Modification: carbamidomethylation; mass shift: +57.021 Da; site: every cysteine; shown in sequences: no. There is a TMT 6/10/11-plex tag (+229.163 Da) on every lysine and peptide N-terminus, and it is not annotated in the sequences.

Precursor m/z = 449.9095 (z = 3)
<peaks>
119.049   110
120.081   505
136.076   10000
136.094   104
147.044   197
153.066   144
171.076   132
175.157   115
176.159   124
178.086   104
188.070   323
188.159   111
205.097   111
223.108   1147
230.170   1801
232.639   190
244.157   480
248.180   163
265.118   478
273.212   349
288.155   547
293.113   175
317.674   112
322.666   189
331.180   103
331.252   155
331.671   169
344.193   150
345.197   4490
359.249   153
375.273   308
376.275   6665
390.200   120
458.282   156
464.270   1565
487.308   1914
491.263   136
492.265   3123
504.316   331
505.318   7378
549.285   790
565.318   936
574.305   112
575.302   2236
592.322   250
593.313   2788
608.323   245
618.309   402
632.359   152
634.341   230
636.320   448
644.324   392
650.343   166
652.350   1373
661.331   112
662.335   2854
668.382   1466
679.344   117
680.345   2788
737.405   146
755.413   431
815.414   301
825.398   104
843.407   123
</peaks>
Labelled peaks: 376.275 (y1 +K) | 505.318 (y2 +E) | 668.382 (y3 +Y) | 755.413 (y4 +S) | 345.197 (b1 +D) | 492.265 (b2 +F) | 593.313 (b3 +T) | 680.345 (b4 +S) | 843.407 (b5 +Y) | 359.249 (y1-NH3) | 487.308 (y2-H2O) | 244.157 (y2-H2O^2+) | 737.405 (y4-H2O) | 575.302 (b3-H2O) | 662.335 (b4-H2O) | 825.398 (b5-H2O) | 464.270 (a2) | 565.318 (a3) | 652.350 (a4) | 815.414 (a5) | 265.118 (internal YE-CO) | 293.113 (internal YE) | 120.081 (imm. F) | 136.076 (imm. Y) | 230.170 (cleaved tag)
Shortlist:
1. DFTSYEK (0.99)
Modifications: only the fixed ones | Elemental formula: C56[13C]8H96N10[15N]2O19 | Mass error: -4.2 ppm | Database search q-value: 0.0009

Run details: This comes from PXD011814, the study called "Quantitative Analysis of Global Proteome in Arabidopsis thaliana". The sample was taken from Arabidopsis thaliana. Sample details: material: seedling. The protein sample was treated with trypsin for digestion. Spectra from Q Exactive, fragmentation method HCD.